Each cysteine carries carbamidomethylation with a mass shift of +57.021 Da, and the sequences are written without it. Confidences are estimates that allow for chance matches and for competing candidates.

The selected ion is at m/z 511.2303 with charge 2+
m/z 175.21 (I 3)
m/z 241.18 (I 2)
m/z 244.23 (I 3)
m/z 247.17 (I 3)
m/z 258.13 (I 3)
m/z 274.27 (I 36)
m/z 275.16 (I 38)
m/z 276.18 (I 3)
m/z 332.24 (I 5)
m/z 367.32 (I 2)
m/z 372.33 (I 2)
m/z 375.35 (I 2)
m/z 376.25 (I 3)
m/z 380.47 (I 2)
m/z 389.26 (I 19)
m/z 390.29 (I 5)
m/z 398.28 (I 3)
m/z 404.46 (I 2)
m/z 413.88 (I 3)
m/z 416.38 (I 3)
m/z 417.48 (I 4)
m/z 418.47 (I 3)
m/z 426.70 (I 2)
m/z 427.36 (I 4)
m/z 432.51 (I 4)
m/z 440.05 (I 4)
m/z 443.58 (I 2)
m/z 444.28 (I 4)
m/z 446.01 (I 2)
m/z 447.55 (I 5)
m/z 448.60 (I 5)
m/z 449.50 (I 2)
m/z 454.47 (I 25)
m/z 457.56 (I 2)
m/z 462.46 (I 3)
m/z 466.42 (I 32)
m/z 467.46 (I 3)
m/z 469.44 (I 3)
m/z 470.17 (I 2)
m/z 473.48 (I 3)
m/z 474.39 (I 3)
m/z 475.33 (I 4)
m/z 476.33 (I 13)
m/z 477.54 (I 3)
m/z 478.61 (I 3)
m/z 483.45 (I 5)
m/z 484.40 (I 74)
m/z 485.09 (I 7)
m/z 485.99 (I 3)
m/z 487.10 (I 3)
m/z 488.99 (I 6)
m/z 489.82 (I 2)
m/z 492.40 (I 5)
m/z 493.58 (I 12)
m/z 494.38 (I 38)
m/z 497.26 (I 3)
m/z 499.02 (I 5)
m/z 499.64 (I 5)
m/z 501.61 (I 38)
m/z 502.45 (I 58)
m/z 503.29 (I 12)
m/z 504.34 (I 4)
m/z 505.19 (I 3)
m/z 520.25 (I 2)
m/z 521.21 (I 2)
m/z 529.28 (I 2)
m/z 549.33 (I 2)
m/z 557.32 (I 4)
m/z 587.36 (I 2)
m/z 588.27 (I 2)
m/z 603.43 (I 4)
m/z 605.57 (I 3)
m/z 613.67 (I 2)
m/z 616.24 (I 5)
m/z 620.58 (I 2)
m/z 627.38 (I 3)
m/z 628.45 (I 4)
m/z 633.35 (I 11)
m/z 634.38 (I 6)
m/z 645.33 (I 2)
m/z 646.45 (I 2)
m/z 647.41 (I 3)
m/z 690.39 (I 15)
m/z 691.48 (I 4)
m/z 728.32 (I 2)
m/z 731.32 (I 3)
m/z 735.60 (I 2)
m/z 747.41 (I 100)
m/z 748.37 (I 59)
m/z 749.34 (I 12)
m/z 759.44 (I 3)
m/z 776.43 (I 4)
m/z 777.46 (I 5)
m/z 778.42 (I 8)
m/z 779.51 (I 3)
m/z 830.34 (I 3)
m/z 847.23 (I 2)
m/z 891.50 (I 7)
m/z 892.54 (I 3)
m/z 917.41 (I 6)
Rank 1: NCGGMIDVR
How sure: 0.99
Modifications: only the fixed ones | Elemental formula: C39H68N14O14S2 | Calculated mass: 1020.4481 Da | Mass error: -2.0 ppm | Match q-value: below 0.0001 | Observed mass: 1020.446 Da
Ions assigned:
175.21 → y1
247.17 → a2
258.13 → b2-NH3
274.27 → y2
275.16 → b2
332.24 → b3
389.26 → y3
390.29 → y3 13C
454.47 → y8^2
520.25 → b5
633.35 → b6 or y5
690.39 → y6
691.48 → y6 13C
731.32 → b7-NH3
747.41 → y7
830.34 → b8-NH3

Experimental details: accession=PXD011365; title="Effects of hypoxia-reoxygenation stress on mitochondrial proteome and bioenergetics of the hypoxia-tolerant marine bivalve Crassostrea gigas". Material from Magallana gigas was analysed. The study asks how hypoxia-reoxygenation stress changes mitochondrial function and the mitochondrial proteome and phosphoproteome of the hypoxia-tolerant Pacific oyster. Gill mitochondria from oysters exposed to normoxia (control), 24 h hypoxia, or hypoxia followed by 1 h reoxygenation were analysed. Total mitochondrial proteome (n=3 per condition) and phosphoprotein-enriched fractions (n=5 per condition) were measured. Conditions of this sample: material: gill mitochondria; extract: phosphoprotein-enriched mitochondrial proteins. Proteins were digested with trypsin. Fragment m/z values are accurate only to about 0.5.